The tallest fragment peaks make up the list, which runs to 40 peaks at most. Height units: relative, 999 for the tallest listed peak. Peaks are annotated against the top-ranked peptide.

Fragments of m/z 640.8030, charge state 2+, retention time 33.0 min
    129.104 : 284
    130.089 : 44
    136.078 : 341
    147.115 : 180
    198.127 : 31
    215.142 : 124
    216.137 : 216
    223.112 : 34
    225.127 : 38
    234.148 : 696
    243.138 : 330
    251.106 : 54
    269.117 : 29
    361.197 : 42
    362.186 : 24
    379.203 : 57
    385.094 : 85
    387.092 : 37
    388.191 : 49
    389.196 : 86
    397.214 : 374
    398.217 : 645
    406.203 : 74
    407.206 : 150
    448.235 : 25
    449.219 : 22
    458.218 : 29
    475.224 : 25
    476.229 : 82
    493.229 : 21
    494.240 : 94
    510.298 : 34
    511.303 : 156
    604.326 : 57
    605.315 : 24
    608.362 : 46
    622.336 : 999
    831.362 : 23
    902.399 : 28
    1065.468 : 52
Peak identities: y1-H2O 129.104, y1-NH3 130.089, imm(Y) 136.078, y1 147.115, b2-H2O 198.127, b2 216.137, b3 379.203, y7 831.362, y8 902.399, y9 1065.468
Likeliest peptide: SKYADGSYFDK (good, 90%)
Modifications: none | Mass error: +15.1 ppm | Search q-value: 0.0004 | Neutral mass: 1279.591 Da | Order not fixed by the main ion series: S1-K2, D5-D10

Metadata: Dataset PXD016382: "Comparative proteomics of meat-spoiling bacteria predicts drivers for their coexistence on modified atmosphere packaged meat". The sample: material: bacterial cells; medium: meat simulation medium; time: exponential growth phase. The proteins were cleaved with trypsin. Fragmentation: HCD; instrument: Q Exactive HF-X.